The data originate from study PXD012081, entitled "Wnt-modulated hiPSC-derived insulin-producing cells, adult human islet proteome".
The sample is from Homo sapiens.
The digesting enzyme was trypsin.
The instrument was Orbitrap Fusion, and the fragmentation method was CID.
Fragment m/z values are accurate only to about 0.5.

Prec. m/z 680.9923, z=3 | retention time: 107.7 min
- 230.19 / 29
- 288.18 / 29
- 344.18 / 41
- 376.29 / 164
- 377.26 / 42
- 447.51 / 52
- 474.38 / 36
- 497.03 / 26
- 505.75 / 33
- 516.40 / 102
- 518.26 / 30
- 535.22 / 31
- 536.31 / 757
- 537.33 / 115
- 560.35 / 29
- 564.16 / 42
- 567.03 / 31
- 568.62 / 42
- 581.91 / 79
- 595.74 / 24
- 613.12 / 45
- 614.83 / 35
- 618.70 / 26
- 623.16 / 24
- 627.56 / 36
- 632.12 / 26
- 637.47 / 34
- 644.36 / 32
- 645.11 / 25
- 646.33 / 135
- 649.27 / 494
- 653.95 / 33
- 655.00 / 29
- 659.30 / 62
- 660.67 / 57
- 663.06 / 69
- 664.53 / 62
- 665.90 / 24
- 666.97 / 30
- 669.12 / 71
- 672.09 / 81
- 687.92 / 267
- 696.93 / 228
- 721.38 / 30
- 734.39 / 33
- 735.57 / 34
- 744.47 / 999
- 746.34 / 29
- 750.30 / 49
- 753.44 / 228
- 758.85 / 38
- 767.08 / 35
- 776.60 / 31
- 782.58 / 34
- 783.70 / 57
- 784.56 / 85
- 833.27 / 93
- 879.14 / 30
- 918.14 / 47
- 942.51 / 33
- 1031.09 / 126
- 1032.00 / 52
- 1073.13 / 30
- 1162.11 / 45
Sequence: (+229.16)-NDDDNDIMETLC(+57.02)K(+229.16) (prob. 99%)
Elemental formula: C77[13C]8H139N19[15N]2O32S2 | Calculated mass: 2039.9546 Da | Mass error: +0.3 ppm | Share of listed intensity explained: 70% | Cleavages seen: 8 of 12 | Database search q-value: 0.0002 | Source protein: Secreted frizzled-related protein 2 (SFRP2, Q96HF1) | Protein's organism: Homo sapiens | Precursor neutral mass: 2039.955 Da
Assigned peaks:
  344.18 b1
  376.29 y1
  377.26 y1 M+1
  505.75 y6^2+
  516.40 b7^2+
  536.31 y2
  537.33 y2 M+1
  646.33 b9^2+
  649.27 y3
  672.09 b4-NH3
  687.92 b10-H2O^2+
  696.93 b10^2+
  734.39 y10^2+
  744.47 b11-H2O^2+
  750.30 y4
  753.44 b11^2+
  833.27 b12^2+
  918.14 b6
  1031.09 b7
  1032.00 b7 M+1